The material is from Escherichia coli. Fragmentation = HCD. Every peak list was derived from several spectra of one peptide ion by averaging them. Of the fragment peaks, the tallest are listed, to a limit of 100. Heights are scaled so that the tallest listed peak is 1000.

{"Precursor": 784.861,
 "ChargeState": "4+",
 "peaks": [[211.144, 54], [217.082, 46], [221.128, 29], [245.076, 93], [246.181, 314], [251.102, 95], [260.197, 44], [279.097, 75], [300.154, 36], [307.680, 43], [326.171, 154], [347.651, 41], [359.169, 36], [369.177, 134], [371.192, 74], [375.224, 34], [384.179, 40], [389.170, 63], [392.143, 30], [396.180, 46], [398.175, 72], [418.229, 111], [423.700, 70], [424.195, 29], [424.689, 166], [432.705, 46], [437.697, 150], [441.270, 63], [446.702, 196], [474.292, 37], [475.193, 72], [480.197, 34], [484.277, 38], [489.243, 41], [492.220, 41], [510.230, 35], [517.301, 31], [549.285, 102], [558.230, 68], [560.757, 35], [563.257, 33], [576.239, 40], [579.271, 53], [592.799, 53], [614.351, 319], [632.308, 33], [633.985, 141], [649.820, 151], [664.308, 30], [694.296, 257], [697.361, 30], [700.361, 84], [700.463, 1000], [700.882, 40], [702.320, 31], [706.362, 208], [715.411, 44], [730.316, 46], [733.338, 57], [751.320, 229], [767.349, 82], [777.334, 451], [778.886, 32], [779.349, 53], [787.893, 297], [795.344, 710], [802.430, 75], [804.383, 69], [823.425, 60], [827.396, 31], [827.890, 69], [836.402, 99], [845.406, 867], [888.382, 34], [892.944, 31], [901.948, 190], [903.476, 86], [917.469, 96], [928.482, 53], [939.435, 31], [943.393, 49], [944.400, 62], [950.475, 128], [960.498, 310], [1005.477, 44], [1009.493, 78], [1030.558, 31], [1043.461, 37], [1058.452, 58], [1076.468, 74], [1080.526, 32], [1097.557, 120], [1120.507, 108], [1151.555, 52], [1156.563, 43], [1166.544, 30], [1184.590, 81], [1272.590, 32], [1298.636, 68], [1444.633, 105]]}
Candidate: CMKM[+15.9949]AM[+15.9949]HGVDTPIDYLNSHGTSTPVGDVK
Estimated confidence: 0.40
Also possible: CM[+15.9949]KM[+15.9949]AMHGVDTPIDYLNSHGTSTPVGDVK [0.30]; CM[+15.9949]KMAM[+15.9949]HGVDTPIDYLNSHGTSTPVGDVK [0.25]
Protein match: 3-oxoacyl-[acyl-carrier-protein] synthase 1 (fabB, P0A953) | Taxon: Escherichia coli
Peak assignments, taking the likeliest candidate:
246.181	y2
307.680	y6++
326.171	PID internal
369.177	PVGD internal
371.192	VGDV internal
418.229	y4
517.301	y5
549.285	y11++
592.799	y12++
614.351	y6
633.985	y18+++
649.820	y13++
706.362	y14++
778.886	y15-H2O++
787.893	y15++
802.430	y8
836.402	y16-H2O++
845.406	y16++
892.944	y17-H2O++
901.948	y17++
903.476	y9
950.475	y18++
960.498	y10
1080.526	y11-NH3
1097.557	y11
1184.590	y12
1298.636	y13